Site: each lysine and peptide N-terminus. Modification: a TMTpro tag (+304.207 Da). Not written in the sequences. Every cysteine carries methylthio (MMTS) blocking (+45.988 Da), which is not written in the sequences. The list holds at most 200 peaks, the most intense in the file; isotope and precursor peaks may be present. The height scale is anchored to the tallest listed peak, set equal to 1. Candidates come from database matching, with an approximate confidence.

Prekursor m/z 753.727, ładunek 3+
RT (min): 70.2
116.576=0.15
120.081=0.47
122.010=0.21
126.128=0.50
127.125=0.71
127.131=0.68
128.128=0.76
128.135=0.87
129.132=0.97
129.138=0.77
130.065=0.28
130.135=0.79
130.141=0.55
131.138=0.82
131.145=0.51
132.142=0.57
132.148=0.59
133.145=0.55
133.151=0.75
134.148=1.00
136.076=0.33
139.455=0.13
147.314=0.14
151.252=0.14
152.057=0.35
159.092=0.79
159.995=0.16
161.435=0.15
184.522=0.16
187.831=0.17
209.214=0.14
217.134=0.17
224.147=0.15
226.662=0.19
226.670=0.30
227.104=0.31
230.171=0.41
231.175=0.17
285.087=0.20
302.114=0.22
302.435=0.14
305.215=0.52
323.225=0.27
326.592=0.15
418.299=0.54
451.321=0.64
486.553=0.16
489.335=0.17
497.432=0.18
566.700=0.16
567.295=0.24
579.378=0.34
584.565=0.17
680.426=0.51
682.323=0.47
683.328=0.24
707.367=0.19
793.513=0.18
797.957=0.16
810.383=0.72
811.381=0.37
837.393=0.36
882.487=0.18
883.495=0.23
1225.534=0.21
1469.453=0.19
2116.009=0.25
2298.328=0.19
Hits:
#1 ICDQWDNLGALTQK 99%
Modified residues: only the fixed ones; Elemental formula: C86[13C]14H161N21[15N]4O29S2; Theoretical neutral mass: 2258.1685 Da
Ions assigned: 451.321: y1 +K; 579.378: y2 +Q; 680.426: y3 +T; 793.513: y4 +L; 418.299: b1 +I; 567.295: b2 +C; 682.323: b3 +D; 810.383: b4 +Q; 1225.534: b7 +WDN; 159.092: W immonium; 305.215: whole tag; 126.128: reporter; 127.125: reporter; 127.131: reporter; 128.128: reporter; 128.135: reporter; 129.132: reporter; 129.138: reporter; 130.135: reporter; 130.141: reporter; 131.138: reporter; 131.145: reporter; 132.142: reporter; 132.148: reporter; 133.145: reporter; 133.151: reporter; 134.148: reporter; 683.328: b3+i; 811.381: b4+i

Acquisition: This sample is of Homo sapiens origin. Experimental condition: strain: LNCaP; material: nuclear lysate. Proteolytic enzyme: trypsin. Spectra were acquired by HCD fragmentation; the instrument was Orbitrap Exploris 480.